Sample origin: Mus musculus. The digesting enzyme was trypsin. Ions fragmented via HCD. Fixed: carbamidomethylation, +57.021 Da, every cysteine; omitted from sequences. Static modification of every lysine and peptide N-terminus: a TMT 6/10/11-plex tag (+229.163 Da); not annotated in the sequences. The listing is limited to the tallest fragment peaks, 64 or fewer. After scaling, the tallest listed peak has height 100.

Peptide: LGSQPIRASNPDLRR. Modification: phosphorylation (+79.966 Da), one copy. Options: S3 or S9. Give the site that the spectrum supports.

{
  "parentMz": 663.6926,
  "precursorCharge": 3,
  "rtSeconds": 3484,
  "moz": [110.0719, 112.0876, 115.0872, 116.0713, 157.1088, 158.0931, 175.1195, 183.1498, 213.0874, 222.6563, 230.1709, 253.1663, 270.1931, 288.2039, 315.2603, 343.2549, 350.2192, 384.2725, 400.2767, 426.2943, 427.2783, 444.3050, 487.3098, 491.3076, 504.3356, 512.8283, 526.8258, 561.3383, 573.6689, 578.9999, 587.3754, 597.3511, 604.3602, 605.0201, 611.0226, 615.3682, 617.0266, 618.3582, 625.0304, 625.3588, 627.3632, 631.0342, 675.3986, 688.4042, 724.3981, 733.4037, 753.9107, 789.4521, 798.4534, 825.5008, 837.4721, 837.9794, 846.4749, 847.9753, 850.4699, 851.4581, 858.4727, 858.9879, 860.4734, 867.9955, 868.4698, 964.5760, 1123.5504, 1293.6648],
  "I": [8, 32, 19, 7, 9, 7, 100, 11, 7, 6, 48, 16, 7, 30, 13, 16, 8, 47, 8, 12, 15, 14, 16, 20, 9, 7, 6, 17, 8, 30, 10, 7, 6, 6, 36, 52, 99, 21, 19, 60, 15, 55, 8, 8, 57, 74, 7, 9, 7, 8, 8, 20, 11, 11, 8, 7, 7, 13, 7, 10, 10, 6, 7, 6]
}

S9 bears the modification, and the peptide is LGSQPIRAS[Phospho]NPDLRR. There is a fit between b_3 at 487.3098, b_7++ at 491.3076 and b_4 at 615.3682 and S9, and none between b_3 at 487.3098, b_7++ at 491.3076 and b_4 at 615.3682 and S3.

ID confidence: 98%
Interpreted peaks: 175.1195 y_1, 724.3981 b_12-H3PO4++, 631.0342 p-H3PO4+++, 615.3682 b_4, 230.1709 tag ion, 112.0876 immonium R-NH3, 618.3582 b_10-H3PO4++, 491.3076 b_7++, 561.3383 b_9-H3PO4++, 343.2549 b_1, 487.3098 b_3, 427.2783 y_3-NH3, 444.3050 y_3, 858.9879 b_14-H3PO4++, 315.2603 a_1, 426.2943 y_3-H2O, 587.3754 a_4, 157.1088 y_1-H2O, 400.2767 b_2, 825.5008 b_6, 158.0931 y_1-NH3, 964.5760 b_7-NH3, 222.6563 y_3++, 526.8258 b_8++